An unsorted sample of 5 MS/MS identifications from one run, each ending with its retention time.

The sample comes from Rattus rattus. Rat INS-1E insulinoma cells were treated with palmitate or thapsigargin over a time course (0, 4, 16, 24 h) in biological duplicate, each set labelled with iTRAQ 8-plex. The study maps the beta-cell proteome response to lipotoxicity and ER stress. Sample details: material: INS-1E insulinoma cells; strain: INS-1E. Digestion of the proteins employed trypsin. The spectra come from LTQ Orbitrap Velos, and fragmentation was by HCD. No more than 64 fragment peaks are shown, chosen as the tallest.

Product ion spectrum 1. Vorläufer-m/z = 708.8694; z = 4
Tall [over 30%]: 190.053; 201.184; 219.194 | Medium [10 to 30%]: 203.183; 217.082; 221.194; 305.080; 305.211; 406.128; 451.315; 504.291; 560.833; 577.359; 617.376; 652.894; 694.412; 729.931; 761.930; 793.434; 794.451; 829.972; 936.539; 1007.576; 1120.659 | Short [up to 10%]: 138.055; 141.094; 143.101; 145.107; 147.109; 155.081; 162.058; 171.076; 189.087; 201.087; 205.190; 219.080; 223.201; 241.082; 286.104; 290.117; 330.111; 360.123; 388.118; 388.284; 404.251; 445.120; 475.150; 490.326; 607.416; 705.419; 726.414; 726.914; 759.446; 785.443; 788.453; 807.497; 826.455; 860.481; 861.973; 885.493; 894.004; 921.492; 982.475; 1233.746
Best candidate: (ac)-M(ox)DTSGK(itraq8)QAEAM(ox)ALLAEAERK(itraq8)
ID confidence: near certain, 99%
Fragment ions:
y1 451.315
y2 607.416
y4 807.497
y4^2 404.251
y5 936.539
y6 1007.576
y6^2 504.291
y7 1120.659
y7^2 560.833
y8 1233.746
y8^2 617.376
y9^2 652.894
y10^2 726.414
y11^2 761.930
y12^2 826.455
y13^2 861.973
b1 190.053
b2 305.080
b3 406.128
b6 982.475
y10-CH4SO^2 694.412
y11-CH4SO^2 729.931
y12-CH4SO^2 794.451
y13-CH4SO^2 829.972
b2-CH4SO 241.082
b3-H2O 388.118
b4-H2O 475.150
a1 162.058
internal-TS-H2O 171.076
internal-TS 189.087
internal-AE 201.087
internal-DT 217.082
internal-AM(ox) 219.080
internal-AM(ox)A 290.117
internal-GK(itraq8) 490.326
internal-SGK(itraq8) 577.359
internal-SGK(itraq8)Q 705.419
whole tag 305.211
y10^2+i 726.914
Eluted at 66.6 min

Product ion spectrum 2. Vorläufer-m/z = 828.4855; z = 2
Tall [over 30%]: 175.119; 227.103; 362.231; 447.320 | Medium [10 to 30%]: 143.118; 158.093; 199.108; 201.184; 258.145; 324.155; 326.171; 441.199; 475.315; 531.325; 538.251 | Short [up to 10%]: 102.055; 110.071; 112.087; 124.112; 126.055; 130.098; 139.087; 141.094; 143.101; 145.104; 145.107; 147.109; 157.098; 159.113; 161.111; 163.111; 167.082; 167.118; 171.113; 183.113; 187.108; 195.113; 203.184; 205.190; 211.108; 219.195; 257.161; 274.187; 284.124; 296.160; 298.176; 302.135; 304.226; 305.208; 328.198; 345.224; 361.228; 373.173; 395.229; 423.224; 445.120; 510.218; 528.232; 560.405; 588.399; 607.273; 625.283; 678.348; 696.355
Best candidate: (itraq8)-GLIPPEVDSVAVR
ID confidence: near certain, 99%
Fragment ions:
y1 175.119
y2 274.187
y3 345.224
y5 531.325
b1 362.231
b2 475.315
b3 588.399
y1-NH3 158.093
y2-NH3 257.161
y3-NH3 328.198
a2 447.320
a3 560.405
internal-VA-CO 143.118
internal-SV-CO 159.113
internal-PP-CO 167.118
internal-VA 171.113
internal-SV 187.108
internal-PP 195.113
internal-PE-CO 199.108
internal-PE 227.103
internal-SVA 258.145
internal-VDS-H2O 284.124
internal-VDS 302.135
internal-PPE 324.155
internal-PEV 326.171
internal-DSVA 373.173
internal-PPEV 423.224
internal-PEVD 441.199
internal-PEVDS 528.232
internal-PPEVD 538.251
internal-PPEVDS 625.283
imm. E 102.055
imm. R-NH3 112.087
whole tag 305.208
Eluted at 65.9 min

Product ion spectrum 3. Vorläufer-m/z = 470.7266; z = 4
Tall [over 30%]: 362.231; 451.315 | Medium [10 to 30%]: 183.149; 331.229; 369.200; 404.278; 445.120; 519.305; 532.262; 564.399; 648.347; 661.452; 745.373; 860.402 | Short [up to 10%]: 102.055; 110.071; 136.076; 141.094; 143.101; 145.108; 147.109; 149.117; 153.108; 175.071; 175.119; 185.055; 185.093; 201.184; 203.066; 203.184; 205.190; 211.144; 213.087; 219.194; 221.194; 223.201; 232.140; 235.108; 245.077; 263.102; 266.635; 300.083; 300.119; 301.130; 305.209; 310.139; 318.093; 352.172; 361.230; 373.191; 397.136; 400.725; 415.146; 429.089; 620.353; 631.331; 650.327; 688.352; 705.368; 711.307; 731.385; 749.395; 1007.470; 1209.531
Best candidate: (itraq8)-GPPDSDFDGGVYHGR
ID confidence: near certain, 99%
Fragment ions:
y1 175.119
y2 232.140
y3 369.200
y4 532.262
y4^2 266.635
y5 631.331
y6 688.352
y7 745.373
y7^2 373.191
y8 860.402
y9 1007.470
y11 1209.531
y13^2 711.307
b1 362.231
y3-NH3 352.172
internal-DSD-H2O 300.083
internal-PDS 300.119
internal-PPD 310.139
internal-DSD 318.093
internal-PDSD 415.146
imm. H 110.071
imm. Y 136.076
whole tag 305.209
Eluted at 41.3 min

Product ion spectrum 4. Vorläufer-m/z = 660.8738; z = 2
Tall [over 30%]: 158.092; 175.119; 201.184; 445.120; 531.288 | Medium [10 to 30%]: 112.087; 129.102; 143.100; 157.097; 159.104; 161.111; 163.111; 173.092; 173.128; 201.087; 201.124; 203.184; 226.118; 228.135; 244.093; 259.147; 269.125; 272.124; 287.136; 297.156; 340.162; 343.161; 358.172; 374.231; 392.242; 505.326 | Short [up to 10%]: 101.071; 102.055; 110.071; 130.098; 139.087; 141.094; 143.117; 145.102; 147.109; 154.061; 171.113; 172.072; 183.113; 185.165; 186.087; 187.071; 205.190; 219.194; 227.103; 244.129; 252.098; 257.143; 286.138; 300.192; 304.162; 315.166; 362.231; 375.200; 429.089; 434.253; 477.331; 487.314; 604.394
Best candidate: (itraq8)-SLVADGVAER
ID confidence: near certain, 99%
Fragment ions:
y1 175.119
y2 304.162
y3 375.200
y5 531.288
b1 392.242
b2 505.326
b3 604.394
y1-NH3 158.092
y2-NH3 287.136
y3-NH3 358.172
y5-H2O^2 257.143
b2-H2O 487.314
a2 477.331
internal-GVA 228.135
internal-ADG 244.093
internal-DGV 272.124
internal-VAD 286.138
internal-VADG 343.161
imm. E 102.055
imm. R-NH3 112.087
Eluted at 41.7 min

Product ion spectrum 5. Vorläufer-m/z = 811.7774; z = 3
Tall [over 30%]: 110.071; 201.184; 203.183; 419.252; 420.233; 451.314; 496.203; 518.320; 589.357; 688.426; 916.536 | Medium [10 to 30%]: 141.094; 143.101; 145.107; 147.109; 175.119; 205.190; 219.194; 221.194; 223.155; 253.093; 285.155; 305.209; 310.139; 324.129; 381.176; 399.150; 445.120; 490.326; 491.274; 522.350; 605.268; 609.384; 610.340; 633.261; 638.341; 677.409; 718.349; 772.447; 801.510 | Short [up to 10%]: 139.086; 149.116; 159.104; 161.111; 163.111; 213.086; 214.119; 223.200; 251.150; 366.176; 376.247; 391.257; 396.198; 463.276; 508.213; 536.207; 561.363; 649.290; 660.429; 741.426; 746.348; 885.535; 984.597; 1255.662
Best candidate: (itraq8)-NVAVLDPPDADHLYSAK(itraq8)
ID confidence: near certain, 99%
Fragment ions:
y1 451.314
y2 522.350
y3 609.384
y4 772.447
y5 885.535
b1 419.252
b2 518.320
b3 589.357
b4 688.426
b5 801.510
b6 916.536
a1 391.257
a2 490.326
a3 561.363
a4 660.429
internal-DP 213.086
internal-HL-CO 223.155
internal-HL 251.150
internal-DH 253.093
internal-DPP 310.139
internal-ADH 324.129
internal-DHL 366.176
internal-PPDA 381.176
internal-PDAD 399.150
internal-PPDAD 496.203
internal-PDADH 536.207
internal-PPDADH 633.261
internal-PDADHL 649.290
imm. H 110.071
whole tag 305.209
Eluted at 59.9 min